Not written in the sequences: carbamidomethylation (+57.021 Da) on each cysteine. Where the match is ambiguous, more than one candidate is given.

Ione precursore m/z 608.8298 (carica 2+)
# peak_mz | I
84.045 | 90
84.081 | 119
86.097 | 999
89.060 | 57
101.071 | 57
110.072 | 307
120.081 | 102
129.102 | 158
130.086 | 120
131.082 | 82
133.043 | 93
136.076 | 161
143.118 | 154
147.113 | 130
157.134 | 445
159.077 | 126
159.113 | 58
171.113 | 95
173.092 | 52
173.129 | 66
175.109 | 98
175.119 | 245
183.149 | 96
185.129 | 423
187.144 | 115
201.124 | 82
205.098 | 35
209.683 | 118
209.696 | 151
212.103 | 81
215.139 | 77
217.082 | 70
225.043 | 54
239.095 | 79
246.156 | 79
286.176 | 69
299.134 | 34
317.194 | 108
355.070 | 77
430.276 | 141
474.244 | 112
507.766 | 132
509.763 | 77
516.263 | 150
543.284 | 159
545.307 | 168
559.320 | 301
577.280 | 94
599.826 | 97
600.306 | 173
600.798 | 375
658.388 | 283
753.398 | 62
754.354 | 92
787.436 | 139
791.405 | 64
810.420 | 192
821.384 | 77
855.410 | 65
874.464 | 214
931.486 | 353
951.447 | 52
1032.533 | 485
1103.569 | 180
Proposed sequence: IATGSEVEIAAR
Chance of being right: 99%
Formula: C51H89N15O19; Precursor error: -0.7 ppm; Intensity explained: 54%; Bond coverage: 11 of 11; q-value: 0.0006; Protein: Transketolase, plasmid (cbbTP, P21726); Protein's organism: Cupriavidus necator; Cleavage: one end was not made by the enzyme; Stretches of unproven order: none
Fragment matches: immonium E-H2O 84.045, immonium L/I 86.097, internal-TG-CO 131.082, a2+ 157.134, internal-TG 159.077, internal-AT 173.092, y1+ 175.119, b2+ 185.129, internal-SE 217.082, y2+ 246.156, b3+ 286.176, y3+ 317.194, y4+ 430.276, y10-H2O++ 507.766, y11-H2O++ 543.284, y5+ 559.320, p-H2O++ 599.826, y6+ 658.388, y7+ 787.436, y8+ 874.464, y9+ 931.486, y10+ 1032.533, y11+ 1103.569

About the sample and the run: The sample comes from Cupriavidus necator H16. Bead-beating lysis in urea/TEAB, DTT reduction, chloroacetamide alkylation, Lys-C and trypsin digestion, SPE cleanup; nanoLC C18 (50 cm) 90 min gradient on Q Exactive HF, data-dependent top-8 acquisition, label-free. Digestion enzyme: trypsin. Run on Q Exactive HF, fragmented with HCD.